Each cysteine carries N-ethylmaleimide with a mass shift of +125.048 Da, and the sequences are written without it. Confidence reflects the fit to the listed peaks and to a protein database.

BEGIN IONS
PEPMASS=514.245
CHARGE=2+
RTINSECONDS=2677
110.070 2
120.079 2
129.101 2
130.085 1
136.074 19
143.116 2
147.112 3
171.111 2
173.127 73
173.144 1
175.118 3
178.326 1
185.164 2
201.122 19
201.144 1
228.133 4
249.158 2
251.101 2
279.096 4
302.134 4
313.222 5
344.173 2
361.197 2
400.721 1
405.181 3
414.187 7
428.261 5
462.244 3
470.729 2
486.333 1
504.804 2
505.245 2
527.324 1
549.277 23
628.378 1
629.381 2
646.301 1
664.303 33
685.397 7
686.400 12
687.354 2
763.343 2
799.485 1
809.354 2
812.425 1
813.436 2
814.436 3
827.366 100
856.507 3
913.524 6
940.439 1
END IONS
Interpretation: SLYDSTWR - firm
Modifications: none
Formula: C46H66N12O15
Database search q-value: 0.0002
Observed mass: 1026.475 Da
Peak assignments: y(6) 827.37; a(2) 173.13; y(5) 664.30; y(4) 549.28; imm. Y 136.07; b(2) 201.12; y(6)²⁺ 414.19; internal-YD 279.10; y(1) 175.12; y(3) 462.24; y(6)-H2O²⁺ 405.18; y(2)-NH3 344.17; y(2) 361.20; internal-YD-CO 251.10; y(6)-H2O 809.35; y(7)²⁺ 470.73

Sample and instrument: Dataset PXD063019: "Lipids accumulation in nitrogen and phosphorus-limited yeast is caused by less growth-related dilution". Organisms in this study: Yarrowia lipolytica and Rhodotorula toruloides. Sample details: strain: IFO0880; material: cells; method: label-free data-dependent acquisition, Orbitrap Fusion Lumos. The peptides result from digestion with trypsin. Fragmentation used: HCD.